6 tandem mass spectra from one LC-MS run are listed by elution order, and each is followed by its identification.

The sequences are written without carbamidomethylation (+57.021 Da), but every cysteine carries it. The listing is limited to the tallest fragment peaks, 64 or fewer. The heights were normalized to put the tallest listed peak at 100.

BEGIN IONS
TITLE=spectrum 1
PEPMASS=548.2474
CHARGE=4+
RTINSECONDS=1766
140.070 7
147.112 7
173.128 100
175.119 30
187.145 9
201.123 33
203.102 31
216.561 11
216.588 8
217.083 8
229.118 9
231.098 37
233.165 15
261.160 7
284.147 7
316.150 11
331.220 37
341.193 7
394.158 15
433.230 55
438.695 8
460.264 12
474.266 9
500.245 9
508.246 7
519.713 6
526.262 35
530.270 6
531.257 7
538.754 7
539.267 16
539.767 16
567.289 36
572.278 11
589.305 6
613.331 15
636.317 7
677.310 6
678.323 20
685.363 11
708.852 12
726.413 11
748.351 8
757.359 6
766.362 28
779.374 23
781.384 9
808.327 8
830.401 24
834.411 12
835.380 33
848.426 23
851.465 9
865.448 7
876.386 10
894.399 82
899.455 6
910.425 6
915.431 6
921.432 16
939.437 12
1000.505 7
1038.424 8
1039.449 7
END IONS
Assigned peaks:
mz,ion
147.112,y1
341.193,y3
567.289,y5
284.147,y5^2
781.384,y7
910.425,y8
231.098,b2
1038.424,b10
519.713,b10^2
203.102,a2
Top candidate: TENGAHQDNALEEDVPEHGK
Confidence: very likely
Competing matches: none close
Monoisotopic mass: 2188.9621 Da; Bonds covered: 7 of 19; Species: Bos taurus; Observed mass: 2188.960 Da

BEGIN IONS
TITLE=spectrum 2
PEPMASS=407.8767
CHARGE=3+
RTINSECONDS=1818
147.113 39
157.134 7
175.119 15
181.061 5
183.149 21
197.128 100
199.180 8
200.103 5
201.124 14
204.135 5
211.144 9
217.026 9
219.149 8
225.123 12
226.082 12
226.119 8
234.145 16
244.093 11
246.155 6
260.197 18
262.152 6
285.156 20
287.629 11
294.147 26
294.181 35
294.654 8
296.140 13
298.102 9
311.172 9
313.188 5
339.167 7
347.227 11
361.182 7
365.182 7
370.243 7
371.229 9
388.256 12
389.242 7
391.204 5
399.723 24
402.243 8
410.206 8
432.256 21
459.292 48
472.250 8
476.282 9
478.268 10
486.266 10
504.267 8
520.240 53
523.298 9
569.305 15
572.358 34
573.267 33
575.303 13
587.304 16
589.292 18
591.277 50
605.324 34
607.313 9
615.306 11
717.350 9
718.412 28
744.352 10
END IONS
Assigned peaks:
mz,ion
147.113,y1
234.145,y2
347.227,y3
478.268,y4
607.313,y5
486.266,b4
615.306,b5
744.352,b6
Top candidate: LRDTEEMLSK
Confidence: very likely
Competing matches: none close
Monoisotopic mass: 1220.6071 Da; Bonds covered: 6 of 9; Species: Bos taurus; Observed mass: 1220.608 Da

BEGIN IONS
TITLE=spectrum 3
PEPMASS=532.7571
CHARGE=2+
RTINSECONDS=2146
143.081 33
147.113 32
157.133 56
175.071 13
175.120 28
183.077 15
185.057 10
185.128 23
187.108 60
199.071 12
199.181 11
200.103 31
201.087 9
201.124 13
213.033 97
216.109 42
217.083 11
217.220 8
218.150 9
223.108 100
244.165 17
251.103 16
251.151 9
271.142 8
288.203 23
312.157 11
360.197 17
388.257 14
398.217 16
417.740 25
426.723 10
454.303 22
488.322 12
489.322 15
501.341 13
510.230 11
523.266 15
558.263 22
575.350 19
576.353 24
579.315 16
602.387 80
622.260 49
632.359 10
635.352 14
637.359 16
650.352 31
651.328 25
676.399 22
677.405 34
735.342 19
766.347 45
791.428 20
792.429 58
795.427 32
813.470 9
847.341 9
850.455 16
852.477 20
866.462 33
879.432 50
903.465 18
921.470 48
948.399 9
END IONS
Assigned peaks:
mz,ion
175.120,y1
622.260,y6
735.342,y7
217.083,b2
558.263,y6-CH4SO
199.071,b2-H2O
312.157,b3-H2O
Top candidate: ESLLGDM[+15.9949]AGR
Confidence: very likely
Competing matches: none close
Monoisotopic mass: 1063.4968 Da; Bonds covered: 4 of 9; Species: Bos taurus; Observed mass: 1063.500 Da
Apparently also in the isolation window: AAEDTSSILR (2+), giving b2 143.081, y2 288.203, y4 488.322, y5 575.350, y6 676.399, y7 791.428

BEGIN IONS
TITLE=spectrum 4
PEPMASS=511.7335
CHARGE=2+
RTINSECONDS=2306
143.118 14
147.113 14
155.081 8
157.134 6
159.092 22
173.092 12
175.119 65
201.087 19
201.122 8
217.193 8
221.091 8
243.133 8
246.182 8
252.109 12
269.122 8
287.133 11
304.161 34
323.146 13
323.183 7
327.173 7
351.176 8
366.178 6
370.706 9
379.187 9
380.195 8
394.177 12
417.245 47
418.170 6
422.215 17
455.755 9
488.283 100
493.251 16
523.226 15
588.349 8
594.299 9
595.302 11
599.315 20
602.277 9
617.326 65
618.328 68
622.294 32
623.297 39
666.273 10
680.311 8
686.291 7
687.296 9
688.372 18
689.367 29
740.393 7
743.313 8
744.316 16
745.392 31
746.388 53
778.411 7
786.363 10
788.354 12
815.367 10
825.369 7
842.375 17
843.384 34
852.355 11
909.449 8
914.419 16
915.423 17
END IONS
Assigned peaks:
mz,ion
147.113,y1
666.273,y5
852.355,y6
602.277,y5-CH4SO
788.354,y6-CH4SO
418.170,y6-NH3^2
143.118,a2
159.092,Imm-W
Top candidate: GLWNEEM[+15.9949]K
Confidence: very likely
Competing matches: none close
Monoisotopic mass: 1021.4539 Da; Bonds covered: 3 of 7; Species: Bos taurus; Observed mass: 1021.452 Da
Apparently also in the isolation window: VGGHAAEYGAEALER (3+), giving y1 175.119, y2 304.161, b4 351.176, y3 417.245, b5 422.215, y4 488.283, b6 493.251, y5 617.326, b7 622.294, b9 842.375

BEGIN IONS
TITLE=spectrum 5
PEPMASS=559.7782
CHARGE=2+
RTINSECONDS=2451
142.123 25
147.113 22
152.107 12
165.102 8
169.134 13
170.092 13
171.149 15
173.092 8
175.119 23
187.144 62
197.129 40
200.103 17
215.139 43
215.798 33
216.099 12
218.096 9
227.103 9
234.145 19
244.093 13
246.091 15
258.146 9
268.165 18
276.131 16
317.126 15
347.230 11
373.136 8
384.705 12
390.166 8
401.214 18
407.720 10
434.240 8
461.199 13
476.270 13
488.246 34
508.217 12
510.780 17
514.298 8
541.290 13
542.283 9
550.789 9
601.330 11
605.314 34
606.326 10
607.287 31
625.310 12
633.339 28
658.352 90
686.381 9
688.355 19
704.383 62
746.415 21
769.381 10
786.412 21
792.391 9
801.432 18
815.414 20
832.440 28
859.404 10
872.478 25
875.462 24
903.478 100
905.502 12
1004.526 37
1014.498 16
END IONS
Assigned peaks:
mz,ion
147.113,y1
434.240,y3
633.339,y5
746.415,y6
875.462,y7
244.093,b2
373.136,b3
216.099,a2
Top candidate: NEELAQTWK
Confidence: very likely
Competing matches: none close
Monoisotopic mass: 1117.5404 Da; Bonds covered: 5 of 8; Species: Bos taurus; Observed mass: 1117.542 Da
Apparently also in the isolation window: LTAQVEELSK (2+), giving b2 215.139, y2 234.145, y3 347.230, y4 476.270, y5 605.314, y6 704.383, y7 832.440, y8 903.478, y9 1004.526

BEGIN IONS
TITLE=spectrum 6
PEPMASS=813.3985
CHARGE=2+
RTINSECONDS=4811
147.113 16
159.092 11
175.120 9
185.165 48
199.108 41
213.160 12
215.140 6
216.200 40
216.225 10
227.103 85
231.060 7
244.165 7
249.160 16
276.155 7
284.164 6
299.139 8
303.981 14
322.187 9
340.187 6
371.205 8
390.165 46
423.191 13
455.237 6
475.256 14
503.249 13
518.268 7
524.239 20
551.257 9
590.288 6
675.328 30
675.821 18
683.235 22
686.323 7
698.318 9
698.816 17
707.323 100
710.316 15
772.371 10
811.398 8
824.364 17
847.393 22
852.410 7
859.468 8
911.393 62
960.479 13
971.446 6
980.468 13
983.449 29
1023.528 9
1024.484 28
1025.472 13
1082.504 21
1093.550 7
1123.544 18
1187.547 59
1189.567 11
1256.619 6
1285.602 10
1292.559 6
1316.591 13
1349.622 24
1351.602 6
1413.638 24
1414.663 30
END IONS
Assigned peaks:
mz,ion
147.113,y1
276.155,y2
423.191,y3
524.239,y4
710.316,y5
824.364,y6
911.393,y7
1024.484,y8
1187.547,y9
1316.591,y10
1413.638,y11
707.323,y11^2
213.160,b2
847.393,y7-CH4SO
960.479,y8-CH4SO
1123.544,y9-CH4SO
675.328,y11-CH4SO^2
698.318,y11-H2O^2
698.816,y11-NH3^2
185.165,a2
340.187,internal-LPE
390.165,internal-PEY
503.249,internal-LPEY
159.092,Imm-W
Top candidate: VLPEYLSNWTM[+15.9949]EK
Confidence: near certain
Competing matches: none close
Monoisotopic mass: 1624.7807 Da; Bonds covered: 11 of 12; Species: Bos taurus; Observed mass: 1624.782 Da

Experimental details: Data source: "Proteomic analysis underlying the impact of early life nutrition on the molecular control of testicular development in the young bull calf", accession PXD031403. The origin of the sample is Bos taurus. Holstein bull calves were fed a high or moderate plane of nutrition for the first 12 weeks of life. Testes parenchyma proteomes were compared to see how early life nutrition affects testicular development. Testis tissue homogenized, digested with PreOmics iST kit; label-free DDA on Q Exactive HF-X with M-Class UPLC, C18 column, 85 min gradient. Sample details: material: testes parenchyma. Cleavage enzyme: trypsin. Note that fragmentation was by HCD.